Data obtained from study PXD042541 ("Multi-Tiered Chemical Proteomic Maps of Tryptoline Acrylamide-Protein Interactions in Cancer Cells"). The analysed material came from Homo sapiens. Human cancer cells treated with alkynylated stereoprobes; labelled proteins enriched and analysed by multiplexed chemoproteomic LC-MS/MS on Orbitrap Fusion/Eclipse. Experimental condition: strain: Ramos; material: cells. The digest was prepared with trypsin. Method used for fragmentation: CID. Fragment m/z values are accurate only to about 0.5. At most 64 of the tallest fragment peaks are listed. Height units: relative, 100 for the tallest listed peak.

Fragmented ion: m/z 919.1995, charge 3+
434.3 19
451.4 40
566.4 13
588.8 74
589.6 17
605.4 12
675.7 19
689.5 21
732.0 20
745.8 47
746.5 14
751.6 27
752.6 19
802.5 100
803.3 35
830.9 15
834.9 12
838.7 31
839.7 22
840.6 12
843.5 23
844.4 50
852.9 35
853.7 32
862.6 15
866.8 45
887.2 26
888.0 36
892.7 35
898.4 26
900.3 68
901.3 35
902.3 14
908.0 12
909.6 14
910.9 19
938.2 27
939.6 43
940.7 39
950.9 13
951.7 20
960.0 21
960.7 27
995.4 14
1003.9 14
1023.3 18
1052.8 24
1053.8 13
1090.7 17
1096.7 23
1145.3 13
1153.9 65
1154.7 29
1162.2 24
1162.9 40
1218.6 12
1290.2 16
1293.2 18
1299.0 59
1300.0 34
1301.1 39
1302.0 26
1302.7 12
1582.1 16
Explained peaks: y1 451.4, y2 566.4, y4 751.6, y5 838.7, y6 939.6, y7 1052.8, b1 434.3, b5²⁺ 588.8, b8²⁺ 745.8, b10²⁺ 852.9, b12²⁺ 960.0, b11-H2O²⁺ 900.3, b12-H2O²⁺ 950.9, y7 isotope 1053.8
Hits:
1. [TMTpro]-EPK[TMTpro]PDSNLLTITSGQDK[TMTpro] (99%)
PTMs: a TMTpro tag on the N-terminus, a TMTpro tag on K3 and a TMTpro tag on K17
Formula: C102[13C]21H206N24[15N]6O39
Precursor error: +6.6 ppm
Explained intensity: 26%
Bonds covered: 9 of 16
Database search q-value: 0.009
Protein's organism: Homo sapiens
Observed mass: 2754.577 Da
Order taken from the database: P2-D5, S6-L8, L9-T10, G14-Q15